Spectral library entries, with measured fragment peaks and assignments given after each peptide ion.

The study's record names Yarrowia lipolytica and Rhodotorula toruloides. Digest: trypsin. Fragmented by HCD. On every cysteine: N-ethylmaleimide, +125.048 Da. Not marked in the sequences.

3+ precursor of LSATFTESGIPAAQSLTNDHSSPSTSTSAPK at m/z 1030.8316
115.8304	3	?
178.3178	5	?
242.1128	2	?
244.1639	8	y2
254.1503	2	b3-H2O
355.1971	4	b4-H2O
368.2004	2	?
373.2091	2	b4
389.1795	3	?
488.2392	3	?
491.6603	2	?
663.3867	2	?
858.3961	3	?
875.4434	5	y9
876.4132	6	b9-H2O
922.9368	3	y18^2
948.1831	2	?
958.4537	4	y19^2
962.4903	4	y10
989.5016	3	b10-H2O
1007.5021	3	b10
1024.8188	3	prec-H2O^3
1033.9928	8	y21-NH3^2
1042.4972	100	y21^2
1049.5133	4	y11
1094.2717	3	?
1099.0463	4	y22^2
1099.5337	3	b22-H2O^2
1119.0319	3	y23-NH3^2
1127.5508	16	y23^2
1171.0660	20	y24^2
1186.5580	5	y12
1226.5785	5	y25-H2O^2
1235.5862	11	y25^2
1277.1003	4	y26-H2O^2
1286.1067	16	y26^2
1301.5854	3	y13
1359.6403	8	y27^2
1516.6975	3	y15
1961.6550	3	?
Chance of being right: 99%

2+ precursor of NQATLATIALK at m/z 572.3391
110.0703	7	?
115.0493	5	?
120.0797	9	?
129.1011	4	y1-H2O
132.0757	31	?
136.0745	6	?
147.1115	9	y1
197.1272	4	?
209.0546	9	?
226.0809	33	b2-NH3
243.1076	59	b2
260.1959	6	y2
280.0913	5	?
297.1180	8	b3-NH3
314.1448	22	b3
331.2327	10	y3
380.1549	4	?
397.1835	4	b4-H2O
398.1662	6	b4-NH3
415.1926	7	b4
444.3166	4	y4
506.3125	8	y10-H2O^2
510.2653	4	b5-H2O
544.2762	6	?
545.3640	12	y5
546.3079	7	?
553.3336	5	?
554.8208	21	?
555.3156	19	?
563.3320	7	prec-H2O^2
616.4016	34	y6
624.3718	4	?
729.4858	29	y7
800.5043	4	?
830.5322	59	y8
865.4201	9	?
883.5588	7	y9-H2O
901.5698	100	y9
949.5281	4	?
1039.6116	11	?
Chance of being right: 99%